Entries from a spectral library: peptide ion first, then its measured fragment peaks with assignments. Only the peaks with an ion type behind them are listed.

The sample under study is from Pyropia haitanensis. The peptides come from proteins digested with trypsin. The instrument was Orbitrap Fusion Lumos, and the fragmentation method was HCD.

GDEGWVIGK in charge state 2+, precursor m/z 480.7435
102.054 / 1870 Imm-E
129.102 / 2104 y1-18
130.086 / 876 y1-17
143.117 / 727 int IG-28
145.060 / 3454 a2
147.112 / 1994 y1
159.091 / 1872 Imm-W
171.115 / 771 int IG
173.055 / 5170 b2
186.124 / 1344 y2-18
204.134 / 9999 y2
217.081 / 853 int DE-28
244.109 / 2291 int GW
245.078 / 583 int DE
258.159 / 654 int WV-28
286.157 / 699 int WV
302.098 / 884 b3
317.219 / 9428 y3
343.177 / 2676 int GWV
416.288 / 4167 y4
472.223 / 1582 prec-17(2+)
545.199 / 649 b5
602.364 / 2199 y5
659.388 / 6591 y6
770.427 / 1164 y7-18
788.434 / 3195 y7
Confidence: firm, 99%